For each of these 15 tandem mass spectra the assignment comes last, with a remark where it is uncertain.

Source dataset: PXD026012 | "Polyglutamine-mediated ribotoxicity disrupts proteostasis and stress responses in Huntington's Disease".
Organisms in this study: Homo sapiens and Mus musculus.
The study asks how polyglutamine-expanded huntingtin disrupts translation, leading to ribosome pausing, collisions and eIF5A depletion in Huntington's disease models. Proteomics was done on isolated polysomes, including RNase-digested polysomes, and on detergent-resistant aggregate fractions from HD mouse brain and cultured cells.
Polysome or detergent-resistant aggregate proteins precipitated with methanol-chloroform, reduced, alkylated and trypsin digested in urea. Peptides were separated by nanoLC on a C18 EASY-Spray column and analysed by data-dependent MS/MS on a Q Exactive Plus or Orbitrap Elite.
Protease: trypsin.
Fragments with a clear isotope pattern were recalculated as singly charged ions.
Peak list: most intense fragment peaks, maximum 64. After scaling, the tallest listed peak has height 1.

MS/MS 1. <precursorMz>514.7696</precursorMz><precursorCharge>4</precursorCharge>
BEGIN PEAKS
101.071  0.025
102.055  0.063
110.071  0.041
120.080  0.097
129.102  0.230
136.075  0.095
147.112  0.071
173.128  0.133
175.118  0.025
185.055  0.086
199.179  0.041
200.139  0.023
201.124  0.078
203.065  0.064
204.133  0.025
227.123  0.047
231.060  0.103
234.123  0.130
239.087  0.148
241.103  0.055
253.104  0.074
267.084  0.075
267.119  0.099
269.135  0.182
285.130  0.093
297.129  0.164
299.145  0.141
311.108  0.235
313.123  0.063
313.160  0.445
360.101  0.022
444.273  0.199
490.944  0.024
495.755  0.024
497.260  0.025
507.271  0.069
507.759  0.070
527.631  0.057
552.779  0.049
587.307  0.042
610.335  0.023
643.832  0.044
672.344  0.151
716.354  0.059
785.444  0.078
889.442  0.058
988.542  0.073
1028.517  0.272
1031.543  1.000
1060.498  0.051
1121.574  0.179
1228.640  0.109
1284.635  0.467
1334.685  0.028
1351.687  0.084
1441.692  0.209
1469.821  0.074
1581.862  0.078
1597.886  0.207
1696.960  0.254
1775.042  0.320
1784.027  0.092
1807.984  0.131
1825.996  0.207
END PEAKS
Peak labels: [(101.071, "Imm-Q"), (102.055, "Imm-E"), (110.071, "Imm-H"), (129.102, "y1-H2O"), (136.075, "Imm-Y"), (147.112, "y1"), (203.065, "a2"), (204.133, "y2"), (231.060, "b2"), (360.101, "b3"), (1469.821, "y13"), (1597.886, "y14"), (1696.960, "y15"), (1807.984, "y16-H2O"), (1825.996, "y16")]
First choice: DDEVQVVRGHYKGQQIGK (0.90)
Intensity explained: 20%

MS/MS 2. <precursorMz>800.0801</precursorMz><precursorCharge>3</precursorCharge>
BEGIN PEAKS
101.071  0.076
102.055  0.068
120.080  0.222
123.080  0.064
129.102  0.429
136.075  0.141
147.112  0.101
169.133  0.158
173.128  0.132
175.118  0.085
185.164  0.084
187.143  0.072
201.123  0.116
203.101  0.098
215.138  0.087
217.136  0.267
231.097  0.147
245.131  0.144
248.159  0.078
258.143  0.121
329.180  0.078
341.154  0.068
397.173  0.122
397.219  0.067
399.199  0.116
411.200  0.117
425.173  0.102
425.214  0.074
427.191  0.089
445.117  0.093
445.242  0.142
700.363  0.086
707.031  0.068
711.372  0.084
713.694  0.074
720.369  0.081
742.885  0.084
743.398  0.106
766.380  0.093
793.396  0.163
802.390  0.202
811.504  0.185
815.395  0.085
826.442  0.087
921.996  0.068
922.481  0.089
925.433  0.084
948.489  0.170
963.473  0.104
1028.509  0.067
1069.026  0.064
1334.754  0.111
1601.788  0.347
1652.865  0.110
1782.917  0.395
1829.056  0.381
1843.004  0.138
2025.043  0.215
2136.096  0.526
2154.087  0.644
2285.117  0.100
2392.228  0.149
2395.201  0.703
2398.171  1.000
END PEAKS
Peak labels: [(102.055, "Imm-E"), (120.080, "Imm-F"), (129.102, "y1-H2O"), (147.112, "y1"), (217.136, "a2"), (245.131, "b2"), (248.159, "y2"), (826.442, "y14^2"), (1069.026, "y18-NH3^2"), (1782.917, "y15"), (2025.043, "y17"), (2154.087, "y18"), (2285.117, "y19")]
First choice: LMEEIMSEKENKTIVFVETK (0.90)
Intensity explained: 26%

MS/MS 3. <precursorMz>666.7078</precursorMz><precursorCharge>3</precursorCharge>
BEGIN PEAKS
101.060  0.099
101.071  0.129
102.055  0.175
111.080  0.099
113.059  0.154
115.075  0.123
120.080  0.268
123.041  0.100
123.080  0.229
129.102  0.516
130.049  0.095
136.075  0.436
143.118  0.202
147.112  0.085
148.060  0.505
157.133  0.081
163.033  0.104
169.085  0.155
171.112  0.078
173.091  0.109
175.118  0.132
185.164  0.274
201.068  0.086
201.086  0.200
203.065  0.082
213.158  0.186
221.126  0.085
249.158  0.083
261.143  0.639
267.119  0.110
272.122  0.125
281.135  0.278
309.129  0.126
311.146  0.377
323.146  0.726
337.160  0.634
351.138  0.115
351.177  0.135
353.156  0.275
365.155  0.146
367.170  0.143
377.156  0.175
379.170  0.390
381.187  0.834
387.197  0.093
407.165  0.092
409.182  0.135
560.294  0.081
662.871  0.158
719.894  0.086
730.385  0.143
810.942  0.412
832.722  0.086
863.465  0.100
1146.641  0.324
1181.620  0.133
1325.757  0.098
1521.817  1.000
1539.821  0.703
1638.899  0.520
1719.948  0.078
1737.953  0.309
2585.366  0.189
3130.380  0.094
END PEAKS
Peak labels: [(102.055, "Imm-E"), (130.049, "y1-H2O"), (148.060, "y1"), (173.091, "a2"), (201.086, "b2"), (261.143, "y2"), (272.122, "b3"), (662.871, "b13^2"), (719.894, "b15^2"), (810.942, "b17-H2O^2"), (1521.817, "b16-H2O"), (1539.821, "b16"), (1638.899, "b17"), (1719.948, "b18-H2O"), (1737.953, "b18")]
First choice: AEAEKIKAALEAVGGTVVLE (0.90)
Intensity explained: 34%

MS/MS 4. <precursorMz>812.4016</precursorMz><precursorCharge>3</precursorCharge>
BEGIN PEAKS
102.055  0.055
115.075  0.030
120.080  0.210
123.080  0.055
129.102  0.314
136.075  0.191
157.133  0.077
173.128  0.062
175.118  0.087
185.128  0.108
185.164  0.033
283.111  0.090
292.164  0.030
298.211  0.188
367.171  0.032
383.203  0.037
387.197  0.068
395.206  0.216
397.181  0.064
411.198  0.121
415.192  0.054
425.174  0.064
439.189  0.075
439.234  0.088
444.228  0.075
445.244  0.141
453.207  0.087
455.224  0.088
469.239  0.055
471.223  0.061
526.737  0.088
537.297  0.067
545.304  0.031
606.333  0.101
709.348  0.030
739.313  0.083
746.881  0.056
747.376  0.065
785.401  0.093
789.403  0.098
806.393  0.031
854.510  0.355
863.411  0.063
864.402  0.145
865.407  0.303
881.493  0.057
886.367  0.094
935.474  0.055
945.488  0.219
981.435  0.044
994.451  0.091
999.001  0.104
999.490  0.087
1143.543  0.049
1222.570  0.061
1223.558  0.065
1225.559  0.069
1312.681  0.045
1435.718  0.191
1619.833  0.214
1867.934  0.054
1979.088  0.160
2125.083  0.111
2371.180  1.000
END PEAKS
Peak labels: [(102.055, "Imm-E"), (120.080, "Imm-F"), (136.075, "Imm-Y"), (175.118, "y1"), (283.111, "a2"), (395.206, "y6^2"), (439.234, "int. FYK"), (526.737, "b9^2"), (537.297, "y9^2"), (789.403, "y6"), (806.393, "p-H2O^3"), (881.493, "y8-CH4SO"), (945.488, "y8"), (981.435, "b8"), (999.001, "y17^2"), (1867.934, "y16"), (2125.083, "y18")]
First choice: M(+15.99)YKEEGLNAFYKGVAPLWM(+15.99)R (0.90)
Intensity explained: 25%

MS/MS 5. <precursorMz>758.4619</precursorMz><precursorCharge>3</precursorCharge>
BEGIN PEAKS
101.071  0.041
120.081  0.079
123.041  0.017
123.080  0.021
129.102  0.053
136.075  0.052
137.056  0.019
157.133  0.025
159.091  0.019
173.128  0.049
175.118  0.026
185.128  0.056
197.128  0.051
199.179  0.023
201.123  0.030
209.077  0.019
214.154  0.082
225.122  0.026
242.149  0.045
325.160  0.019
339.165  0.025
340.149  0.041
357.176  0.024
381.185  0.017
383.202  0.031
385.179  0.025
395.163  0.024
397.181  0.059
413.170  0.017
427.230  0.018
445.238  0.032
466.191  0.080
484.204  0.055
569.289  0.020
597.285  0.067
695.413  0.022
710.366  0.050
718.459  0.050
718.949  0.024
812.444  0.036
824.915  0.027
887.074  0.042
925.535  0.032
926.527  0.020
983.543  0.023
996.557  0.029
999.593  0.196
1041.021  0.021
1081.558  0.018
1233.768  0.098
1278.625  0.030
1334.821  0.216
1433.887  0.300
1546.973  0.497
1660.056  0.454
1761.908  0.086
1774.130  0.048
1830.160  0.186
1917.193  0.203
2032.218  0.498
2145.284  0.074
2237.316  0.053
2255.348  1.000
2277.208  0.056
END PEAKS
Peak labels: [(101.071, "a1"), (173.128, "int. VT-CO"), (175.118, "y1"), (197.128, "int. VP"), (201.123, "int. VT"), (214.154, "a2"), (225.122, "b2-NH3"), (242.149, "b2"), (339.165, "b3-H2O"), (340.149, "b3-NH3"), (357.176, "b3"), (484.204, "b5-NH3"), (597.285, "b6-NH3"), (710.366, "b7-NH3"), (887.074, "y16^2"), (1233.768, "y11"), (1334.821, "y12"), (1433.887, "y13"), (1546.973, "y14"), (1660.056, "y15"), (1830.160, "y17"), (1917.193, "y18"), (2032.218, "y19"), (2145.284, "y20")]
First choice: QLDSGLLLVTGPLVINRVPLR (0.99)
Intensity explained: 56%

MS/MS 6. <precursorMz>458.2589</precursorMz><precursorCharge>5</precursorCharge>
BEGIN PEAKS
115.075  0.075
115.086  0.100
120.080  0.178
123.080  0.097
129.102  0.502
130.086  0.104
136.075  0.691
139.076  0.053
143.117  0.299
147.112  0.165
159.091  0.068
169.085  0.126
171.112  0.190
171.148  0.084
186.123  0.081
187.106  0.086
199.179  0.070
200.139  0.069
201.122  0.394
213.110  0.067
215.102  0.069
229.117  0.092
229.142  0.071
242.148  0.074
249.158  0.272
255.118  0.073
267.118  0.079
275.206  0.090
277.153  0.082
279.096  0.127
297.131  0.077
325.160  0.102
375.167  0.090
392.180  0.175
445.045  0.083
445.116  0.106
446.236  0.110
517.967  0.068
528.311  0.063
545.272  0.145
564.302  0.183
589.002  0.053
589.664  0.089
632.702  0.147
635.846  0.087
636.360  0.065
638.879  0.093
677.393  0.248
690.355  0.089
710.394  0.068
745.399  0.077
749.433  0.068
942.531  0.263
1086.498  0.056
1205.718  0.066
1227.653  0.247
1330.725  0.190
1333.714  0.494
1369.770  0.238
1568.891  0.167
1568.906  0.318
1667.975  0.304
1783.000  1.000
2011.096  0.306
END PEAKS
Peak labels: [(129.102, "y1-H2O"), (130.086, "y1-NH3"), (136.075, "Imm-Y"), (143.117, "int. VA-CO"), (147.112, "y1"), (171.112, "int. VA"), (187.106, "int. DV-CO"), (200.139, "int. AK"), (201.122, "int. DI-CO"), (215.102, "int. DV"), (229.117, "int. DI"), (249.158, "a2"), (275.206, "y2"), (277.153, "b2"), (279.096, "int. YD"), (392.180, "b3"), (528.311, "y9^2"), (632.702, "y17^3"), (749.433, "y13^2"), (942.531, "y8"), (1369.770, "y12"), (1568.906, "y14"), (1667.975, "y15"), (1783.000, "y16"), (2011.096, "y18")]
First choice: LYDIDVAKVNTLIRPDGEKK (0.99)
Intensity explained: 58%

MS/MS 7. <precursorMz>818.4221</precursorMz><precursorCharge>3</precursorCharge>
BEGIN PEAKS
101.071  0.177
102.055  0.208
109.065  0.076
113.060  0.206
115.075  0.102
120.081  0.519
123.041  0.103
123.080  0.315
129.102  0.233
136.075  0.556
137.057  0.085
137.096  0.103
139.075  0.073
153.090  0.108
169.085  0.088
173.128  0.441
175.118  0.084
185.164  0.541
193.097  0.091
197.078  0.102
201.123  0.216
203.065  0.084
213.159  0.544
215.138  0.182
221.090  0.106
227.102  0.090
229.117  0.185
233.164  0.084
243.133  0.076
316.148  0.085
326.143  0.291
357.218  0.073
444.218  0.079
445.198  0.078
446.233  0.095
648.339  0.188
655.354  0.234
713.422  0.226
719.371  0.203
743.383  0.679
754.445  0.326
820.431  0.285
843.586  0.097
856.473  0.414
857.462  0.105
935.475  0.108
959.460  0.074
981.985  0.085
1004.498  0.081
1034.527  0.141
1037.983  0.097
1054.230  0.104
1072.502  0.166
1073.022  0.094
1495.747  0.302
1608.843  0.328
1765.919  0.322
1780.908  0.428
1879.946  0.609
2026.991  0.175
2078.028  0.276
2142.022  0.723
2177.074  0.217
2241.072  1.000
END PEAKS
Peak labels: [(101.071, "Imm-Q"), (102.055, "Imm-E"), (120.081, "Imm-F"), (175.118, "y1"), (185.164, "a2"), (213.159, "b2"), (655.354, "y11^2"), (1495.747, "y13"), (1608.843, "y14"), (1879.946, "y17"), (2026.991, "y18"), (2078.028, "y19-CH4SO"), (2142.022, "y19"), (2177.074, "y20-CH4SO"), (2241.072, "y20")]
First choice: VLVDM(+15.99)DGVLADFESGLLQGFRR (0.90)
Intensity explained: 41%

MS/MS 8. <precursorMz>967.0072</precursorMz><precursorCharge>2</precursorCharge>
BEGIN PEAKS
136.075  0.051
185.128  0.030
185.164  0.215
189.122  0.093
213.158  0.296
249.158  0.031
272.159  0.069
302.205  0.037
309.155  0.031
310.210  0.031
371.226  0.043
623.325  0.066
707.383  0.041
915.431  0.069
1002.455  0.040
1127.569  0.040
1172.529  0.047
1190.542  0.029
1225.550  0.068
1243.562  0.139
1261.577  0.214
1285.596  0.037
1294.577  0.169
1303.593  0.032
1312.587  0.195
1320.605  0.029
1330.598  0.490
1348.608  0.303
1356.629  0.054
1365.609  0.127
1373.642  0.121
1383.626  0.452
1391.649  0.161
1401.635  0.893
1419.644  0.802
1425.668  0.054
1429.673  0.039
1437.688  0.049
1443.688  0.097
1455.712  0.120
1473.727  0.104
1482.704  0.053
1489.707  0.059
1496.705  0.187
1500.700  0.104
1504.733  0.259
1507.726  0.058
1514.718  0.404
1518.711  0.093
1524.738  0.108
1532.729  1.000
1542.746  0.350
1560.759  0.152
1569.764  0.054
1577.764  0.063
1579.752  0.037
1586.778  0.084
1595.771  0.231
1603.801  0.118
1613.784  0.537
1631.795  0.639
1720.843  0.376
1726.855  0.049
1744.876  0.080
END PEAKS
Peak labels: [(136.075, "Imm-Y"), (185.164, "a2"), (189.122, "y2"), (213.158, "b2"), (272.159, "int. SAL"), (302.205, "y3"), (309.155, "int. PPN"), (310.210, "b3"), (371.226, "int. SALV"), (623.325, "int. PPNWK"), (707.383, "b6"), (1455.712, "b13-H2O"), (1473.727, "b13"), (1542.746, "b14-H2O"), (1560.759, "b14"), (1603.801, "a15"), (1613.784, "b15-H2O"), (1631.795, "b15"), (1720.843, "y16"), (1726.855, "b16-H2O"), (1744.876, "b16")]
First choice: VLPPNWKYESSTASALVA (0.90)
Intensity explained: 31%

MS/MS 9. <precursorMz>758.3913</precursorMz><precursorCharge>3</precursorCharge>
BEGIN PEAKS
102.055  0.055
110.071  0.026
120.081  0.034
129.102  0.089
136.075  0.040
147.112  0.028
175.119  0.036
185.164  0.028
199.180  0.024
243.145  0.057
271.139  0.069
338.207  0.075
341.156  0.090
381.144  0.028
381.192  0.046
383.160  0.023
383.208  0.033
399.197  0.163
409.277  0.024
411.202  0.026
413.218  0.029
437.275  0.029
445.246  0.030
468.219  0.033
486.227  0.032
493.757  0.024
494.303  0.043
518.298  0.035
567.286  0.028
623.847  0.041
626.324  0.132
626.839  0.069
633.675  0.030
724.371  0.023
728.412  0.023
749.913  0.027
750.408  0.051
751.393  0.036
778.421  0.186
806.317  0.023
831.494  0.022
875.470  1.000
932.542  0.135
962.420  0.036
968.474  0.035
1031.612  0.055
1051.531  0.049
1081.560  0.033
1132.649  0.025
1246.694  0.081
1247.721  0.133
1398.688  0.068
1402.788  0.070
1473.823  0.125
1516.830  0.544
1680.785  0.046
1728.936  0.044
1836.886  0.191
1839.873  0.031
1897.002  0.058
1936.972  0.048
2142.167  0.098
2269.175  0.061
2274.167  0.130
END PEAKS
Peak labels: [(102.055, "Imm-E"), (136.075, "Imm-Y"), (175.119, "y1"), (271.139, "int. GVN"), (338.207, "b3"), (409.277, "a4"), (437.275, "b4"), (493.757, "y8-H2O^2"), (494.303, "b5"), (518.298, "y4"), (626.324, "b12-H2O^2"), (778.421, "y6"), (875.470, "y7"), (968.474, "y17^2"), (1081.560, "b10"), (1398.688, "b13"), (1680.785, "y14"), (1836.886, "y16")]
First choice: (-17.03)-QLIVGVNKMDSTEPPYSQKR (0.90)
Intensity explained: 42%

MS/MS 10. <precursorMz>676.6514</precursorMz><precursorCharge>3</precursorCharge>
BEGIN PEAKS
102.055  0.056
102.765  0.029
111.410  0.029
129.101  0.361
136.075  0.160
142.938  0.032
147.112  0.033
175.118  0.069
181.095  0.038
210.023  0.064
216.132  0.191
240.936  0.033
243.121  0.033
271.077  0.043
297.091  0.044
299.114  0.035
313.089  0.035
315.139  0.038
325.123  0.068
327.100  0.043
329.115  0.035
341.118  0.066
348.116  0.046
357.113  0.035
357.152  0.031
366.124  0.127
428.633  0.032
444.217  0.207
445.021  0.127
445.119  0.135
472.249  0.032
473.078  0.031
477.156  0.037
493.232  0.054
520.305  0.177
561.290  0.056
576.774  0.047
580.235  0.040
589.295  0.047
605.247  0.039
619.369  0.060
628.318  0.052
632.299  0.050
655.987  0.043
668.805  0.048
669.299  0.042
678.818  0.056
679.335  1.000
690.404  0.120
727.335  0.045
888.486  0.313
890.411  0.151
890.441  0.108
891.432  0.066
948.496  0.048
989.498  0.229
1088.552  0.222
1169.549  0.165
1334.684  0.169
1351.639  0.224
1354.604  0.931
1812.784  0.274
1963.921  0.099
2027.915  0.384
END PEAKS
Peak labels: [(102.055, "Imm-E"), (129.101, "y1-H2O"), (147.112, "y1"), (216.132, "b2"), (315.139, "b6-NH3^2"), (520.305, "y5"), (576.774, "y11^2"), (605.247, "b11^2"), (619.369, "y6"), (632.299, "y12-H2O^2"), (690.404, "y7"), (727.335, "y14^2"), (948.496, "y9"), (1088.552, "y11-CH4SO"), (1812.784, "y17"), (2027.915, "p")]
First choice: SKTEEATEGM(+15.99)EEAVSSKAK (0.90)
Intensity explained: 28%

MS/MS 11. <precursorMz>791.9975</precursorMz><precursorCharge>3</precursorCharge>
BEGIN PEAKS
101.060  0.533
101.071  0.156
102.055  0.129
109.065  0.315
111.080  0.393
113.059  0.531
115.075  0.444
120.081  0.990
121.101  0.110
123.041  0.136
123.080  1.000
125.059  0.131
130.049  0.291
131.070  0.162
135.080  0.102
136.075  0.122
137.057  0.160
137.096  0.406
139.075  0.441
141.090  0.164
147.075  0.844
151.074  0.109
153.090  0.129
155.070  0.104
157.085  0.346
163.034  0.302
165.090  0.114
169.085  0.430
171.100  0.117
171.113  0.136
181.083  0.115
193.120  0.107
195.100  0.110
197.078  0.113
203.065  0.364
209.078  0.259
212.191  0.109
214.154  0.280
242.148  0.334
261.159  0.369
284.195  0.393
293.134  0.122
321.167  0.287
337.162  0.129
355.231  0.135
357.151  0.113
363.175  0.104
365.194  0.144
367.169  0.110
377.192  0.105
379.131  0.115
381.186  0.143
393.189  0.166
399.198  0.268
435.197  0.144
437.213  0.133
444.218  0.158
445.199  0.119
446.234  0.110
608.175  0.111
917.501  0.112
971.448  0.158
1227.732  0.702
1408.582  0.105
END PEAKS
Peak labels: [(101.071, "Imm-Q"), (102.055, "Imm-E"), (120.081, "Imm-F"), (130.049, "y1-NH3"), (147.075, "y1"), (171.113, "b2"), (1408.582, "b12")]
First choice: AVHADFFNDFEDLFDDDDVQ (0.60)

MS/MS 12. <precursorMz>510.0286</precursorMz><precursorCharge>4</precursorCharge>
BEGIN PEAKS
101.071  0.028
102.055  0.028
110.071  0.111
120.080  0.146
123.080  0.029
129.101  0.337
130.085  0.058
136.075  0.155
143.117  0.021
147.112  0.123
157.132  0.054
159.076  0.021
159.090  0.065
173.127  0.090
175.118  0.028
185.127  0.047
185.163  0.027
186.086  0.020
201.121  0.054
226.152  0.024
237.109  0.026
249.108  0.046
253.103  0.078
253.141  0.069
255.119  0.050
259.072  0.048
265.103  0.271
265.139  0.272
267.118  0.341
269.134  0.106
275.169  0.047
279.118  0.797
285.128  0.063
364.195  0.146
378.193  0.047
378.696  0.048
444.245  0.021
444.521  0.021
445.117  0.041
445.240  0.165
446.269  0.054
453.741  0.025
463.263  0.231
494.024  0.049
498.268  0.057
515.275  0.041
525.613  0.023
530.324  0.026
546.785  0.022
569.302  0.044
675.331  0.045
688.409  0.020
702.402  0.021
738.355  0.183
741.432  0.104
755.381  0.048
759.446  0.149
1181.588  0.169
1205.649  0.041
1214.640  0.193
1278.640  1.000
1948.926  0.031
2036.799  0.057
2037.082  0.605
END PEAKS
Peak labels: [(101.071, "Imm-Q"), (110.071, "Imm-H"), (120.080, "Imm-F"), (129.101, "y1-H2O"), (130.085, "y1-NH3"), (147.112, "y1"), (201.121, "y2-NH3"), (275.169, "y3"), (364.195, "b3"), (453.741, "y8^2"), (463.263, "b4"), (494.024, "p-CH4SO^4"), (525.613, "y15^3"), (688.409, "b6"), (741.432, "b7-H2O"), (759.446, "b7"), (1181.588, "y11"), (1214.640, "y12-CH4SO"), (1278.640, "y12"), (2037.082, "p")]
First choice: (+42.01)-ALHVPKAPGFAQM(+15.99)LKDGAK (0.90)
Intensity explained: 49%

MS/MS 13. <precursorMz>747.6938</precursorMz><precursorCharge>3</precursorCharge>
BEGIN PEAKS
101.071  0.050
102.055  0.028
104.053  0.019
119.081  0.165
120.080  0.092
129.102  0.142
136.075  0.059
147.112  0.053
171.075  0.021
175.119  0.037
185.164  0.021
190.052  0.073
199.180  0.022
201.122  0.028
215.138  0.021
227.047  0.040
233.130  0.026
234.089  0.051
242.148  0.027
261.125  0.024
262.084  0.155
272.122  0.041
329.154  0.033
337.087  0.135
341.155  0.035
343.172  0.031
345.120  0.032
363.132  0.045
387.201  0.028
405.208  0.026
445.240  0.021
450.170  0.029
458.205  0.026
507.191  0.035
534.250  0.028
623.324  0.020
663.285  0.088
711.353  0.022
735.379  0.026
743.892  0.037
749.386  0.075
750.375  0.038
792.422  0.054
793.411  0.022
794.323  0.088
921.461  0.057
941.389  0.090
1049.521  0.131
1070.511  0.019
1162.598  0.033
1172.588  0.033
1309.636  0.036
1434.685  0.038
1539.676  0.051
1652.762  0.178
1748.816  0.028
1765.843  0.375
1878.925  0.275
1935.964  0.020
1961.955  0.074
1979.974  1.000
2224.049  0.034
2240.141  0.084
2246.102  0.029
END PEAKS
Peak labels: [(101.071, "Imm-Q"), (102.055, "Imm-E"), (104.053, "Imm-M"), (120.080, "Imm-F"), (175.119, "y1"), (215.138, "int. TI"), (234.089, "a2"), (262.084, "b2"), (345.120, "b3-H2O"), (363.132, "b3"), (387.201, "y3-H2O"), (405.208, "y3"), (458.205, "b4-H2O"), (534.250, "y4"), (663.285, "y5"), (794.323, "y6"), (941.389, "y7"), (1070.511, "y18^2"), (1172.588, "b11"), (1539.676, "y13"), (1652.762, "y14"), (1748.816, "y15-NH3"), (1765.843, "y15"), (1878.925, "y16"), (1961.955, "y17-H2O"), (1979.974, "y17")]
First choice: TC(+57.02)TIILRGGAEQFMEETER (0.99)
Intensity explained: 62%

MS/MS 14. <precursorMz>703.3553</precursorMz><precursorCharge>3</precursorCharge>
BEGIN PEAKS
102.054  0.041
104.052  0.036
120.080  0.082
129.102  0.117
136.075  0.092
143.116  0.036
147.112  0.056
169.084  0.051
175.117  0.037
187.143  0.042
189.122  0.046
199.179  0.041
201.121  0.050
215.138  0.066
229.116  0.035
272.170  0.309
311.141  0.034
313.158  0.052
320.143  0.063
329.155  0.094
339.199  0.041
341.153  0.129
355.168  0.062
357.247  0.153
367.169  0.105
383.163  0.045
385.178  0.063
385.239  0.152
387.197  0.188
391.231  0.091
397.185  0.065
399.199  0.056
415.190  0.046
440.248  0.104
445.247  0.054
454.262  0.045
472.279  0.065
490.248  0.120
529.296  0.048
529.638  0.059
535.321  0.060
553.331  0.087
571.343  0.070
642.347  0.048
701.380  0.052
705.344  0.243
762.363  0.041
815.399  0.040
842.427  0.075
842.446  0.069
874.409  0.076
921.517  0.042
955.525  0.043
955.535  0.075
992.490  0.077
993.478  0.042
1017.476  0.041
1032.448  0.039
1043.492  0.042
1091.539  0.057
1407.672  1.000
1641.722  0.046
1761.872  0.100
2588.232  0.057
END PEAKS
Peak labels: [(104.052, "Imm-M"), (120.080, "Imm-F"), (175.117, "y1"), (272.170, "y2"), (387.197, "y3"), (642.347, "y6"), (762.363, "b15^2"), (992.490, "b9"), (1017.476, "y10"), (1091.539, "b10")]
First choice: FVTRVNMSGVSSSNGVVDPR (0.90)
Intensity explained: 16%

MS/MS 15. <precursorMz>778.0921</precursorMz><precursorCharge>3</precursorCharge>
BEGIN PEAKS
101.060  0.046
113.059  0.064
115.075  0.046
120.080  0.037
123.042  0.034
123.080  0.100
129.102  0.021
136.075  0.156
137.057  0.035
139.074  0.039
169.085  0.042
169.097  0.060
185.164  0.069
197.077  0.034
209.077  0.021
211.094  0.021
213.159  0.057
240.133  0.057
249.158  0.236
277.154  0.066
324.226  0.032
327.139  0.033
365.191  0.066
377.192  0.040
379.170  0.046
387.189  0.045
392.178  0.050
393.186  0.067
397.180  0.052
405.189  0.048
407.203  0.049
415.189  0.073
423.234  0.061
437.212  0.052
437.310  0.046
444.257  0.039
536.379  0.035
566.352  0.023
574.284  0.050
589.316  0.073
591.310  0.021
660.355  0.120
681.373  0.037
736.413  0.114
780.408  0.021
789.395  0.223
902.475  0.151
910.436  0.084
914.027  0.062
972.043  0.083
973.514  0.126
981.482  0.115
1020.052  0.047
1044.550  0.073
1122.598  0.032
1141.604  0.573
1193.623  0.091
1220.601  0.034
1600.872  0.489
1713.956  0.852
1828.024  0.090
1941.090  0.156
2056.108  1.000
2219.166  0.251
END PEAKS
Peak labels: [(120.080, "Imm-F"), (136.075, "Imm-Y"), (185.164, "int. VI-CO"), (213.159, "int. VI"), (249.158, "a2"), (277.154, "b2"), (392.178, "b3"), (736.413, "y12^2"), (914.027, "y15^2"), (1020.052, "y17-NH3^2"), (1600.872, "y13"), (1713.956, "y14"), (1941.090, "y16"), (2056.108, "y17"), (2219.166, "y18")]
First choice: LYDNLLEQNLIRVIEPFSR (0.90)
Intensity explained: 52%